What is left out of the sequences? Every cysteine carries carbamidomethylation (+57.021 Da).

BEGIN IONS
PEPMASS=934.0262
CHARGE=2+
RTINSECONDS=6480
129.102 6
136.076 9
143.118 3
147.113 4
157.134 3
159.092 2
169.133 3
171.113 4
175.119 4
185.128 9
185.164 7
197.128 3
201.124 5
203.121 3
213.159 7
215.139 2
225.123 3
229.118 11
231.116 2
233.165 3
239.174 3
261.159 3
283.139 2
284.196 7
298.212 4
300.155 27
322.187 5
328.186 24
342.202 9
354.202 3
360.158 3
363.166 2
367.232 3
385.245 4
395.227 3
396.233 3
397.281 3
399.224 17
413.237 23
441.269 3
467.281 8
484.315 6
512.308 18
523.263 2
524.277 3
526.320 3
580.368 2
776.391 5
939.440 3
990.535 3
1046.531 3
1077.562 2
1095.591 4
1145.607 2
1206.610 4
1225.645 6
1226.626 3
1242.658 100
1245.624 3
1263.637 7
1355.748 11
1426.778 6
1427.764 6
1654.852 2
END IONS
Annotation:
1242.658  y11
300.155  DLA internal
328.186  b3
413.237  LDLA internal
512.308  b5
1355.748  y12
229.118  LD internal
342.202  LDL internal
185.128  LA internal
185.164  a2
213.159  b2
1225.645  y11-NH3
1426.778  y13
484.315  a5
201.124  LD-CO internal
776.391  y7
298.212  LAI internal
1046.531  y9
441.269  b4
197.128  PV internal
157.134  LA-CO internal
169.133  PV-CO internal
283.139  PGQ internal
1145.607  y10
363.166  y3-H2O
Peptide call: VLDLAIPVNRPGQIQSF [tentative, 50%]; VLDLAIPVNRPGQLQSF [tentative, 50%]
Leucine and isoleucine cannot be told apart here.

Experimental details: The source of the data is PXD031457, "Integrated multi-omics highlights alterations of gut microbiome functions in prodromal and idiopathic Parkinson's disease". Experimental condition: organism: human gut metagenome; material: feces. Protease used: trypsin. MS/MS acquired on Q Exactive HF.